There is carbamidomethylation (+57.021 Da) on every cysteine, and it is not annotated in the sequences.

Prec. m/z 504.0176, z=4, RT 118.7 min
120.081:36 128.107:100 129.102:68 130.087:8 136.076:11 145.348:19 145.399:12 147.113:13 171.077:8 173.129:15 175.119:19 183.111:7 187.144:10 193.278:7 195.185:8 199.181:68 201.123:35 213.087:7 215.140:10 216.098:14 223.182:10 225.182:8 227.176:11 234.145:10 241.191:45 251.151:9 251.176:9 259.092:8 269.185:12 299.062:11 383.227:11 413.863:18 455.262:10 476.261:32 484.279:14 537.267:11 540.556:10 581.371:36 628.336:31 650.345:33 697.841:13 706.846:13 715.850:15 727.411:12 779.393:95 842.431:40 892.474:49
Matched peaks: 147.113 (y1), 234.145 (y2), 628.336 (y6), 727.411 (y7), 842.431 (y8), 715.850 (y13++), 269.185 (b2), 383.227 (b3), 484.279 (b4), 129.102 (y1-H2O), 130.087 (y1-NH3), 706.846 (y13-H2O++), 251.176 (b2-H2O), 128.107 (a1), 241.191 (a2)
Putative peptide: [Acetyl]-LLNTVEETTKDVSGLHSK
How sure: 75%
Precursor neutral mass: 2012.041 Da

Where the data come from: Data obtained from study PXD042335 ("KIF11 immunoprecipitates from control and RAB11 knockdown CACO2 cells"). Sample species: Homo sapiens. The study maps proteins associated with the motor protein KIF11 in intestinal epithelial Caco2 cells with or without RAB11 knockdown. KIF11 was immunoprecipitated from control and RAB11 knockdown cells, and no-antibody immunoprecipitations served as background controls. The sample: strain: Caco2; material: cell lysate immunoprecipitate; genotype: RAB11 knockdown; treatment: anti-KIF11 immunoprecipitation. Protein digestion was performed with trypsin. These are HCD spectra acquired on Q Exactive HF.